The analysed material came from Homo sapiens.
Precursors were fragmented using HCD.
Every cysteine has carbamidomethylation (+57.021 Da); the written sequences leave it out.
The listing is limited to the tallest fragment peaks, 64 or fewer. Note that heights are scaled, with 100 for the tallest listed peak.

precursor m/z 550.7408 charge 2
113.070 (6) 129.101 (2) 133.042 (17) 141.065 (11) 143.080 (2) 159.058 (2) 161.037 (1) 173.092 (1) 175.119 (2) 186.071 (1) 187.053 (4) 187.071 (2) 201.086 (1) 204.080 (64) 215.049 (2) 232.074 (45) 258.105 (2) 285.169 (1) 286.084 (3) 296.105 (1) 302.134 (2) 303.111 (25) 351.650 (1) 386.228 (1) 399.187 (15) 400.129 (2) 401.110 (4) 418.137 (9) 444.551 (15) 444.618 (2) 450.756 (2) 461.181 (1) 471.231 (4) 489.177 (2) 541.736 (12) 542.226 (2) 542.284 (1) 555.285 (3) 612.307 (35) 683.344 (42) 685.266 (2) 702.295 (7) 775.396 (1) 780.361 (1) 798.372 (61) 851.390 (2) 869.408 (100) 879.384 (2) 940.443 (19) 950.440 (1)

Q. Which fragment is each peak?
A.
mz,ion
302.13,y3
399.19,y4
555.29,y5
612.31,y6
683.34,y7
798.37,y8
869.41,y9
940.44,y10
232.07,b2
303.11,b3
418.14,b4
489.18,b5
702.30,b7
351.65,b7^2
187.07,y2-H2O
780.36,y8-H2O
851.39,y9-H2O
400.13,b4-H2O
685.27,b7-NH3
133.04,a1
204.08,a2
461.18,a5
541.74,p-H2O^2
542.23,p-NH3^2
143.08,int AA
258.11,int AAD

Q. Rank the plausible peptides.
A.
  CAADAGRPPGE	0.99

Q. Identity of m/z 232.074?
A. Ion b2 is the peak at m/z 232.074: the first 2 residues (CA), charge 1+.

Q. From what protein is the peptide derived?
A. Inactive C-alpha-formylglycine-generating enzyme 2 (SUMF2, Q8NBJ7), residues 290 to 300.

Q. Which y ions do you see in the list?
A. y3, y4, y5, y6, y7, y8, y9 and y10.

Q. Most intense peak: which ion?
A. m/z 869.408 = y9; the last 9 residues (ADAGRPPGE), charge 1+.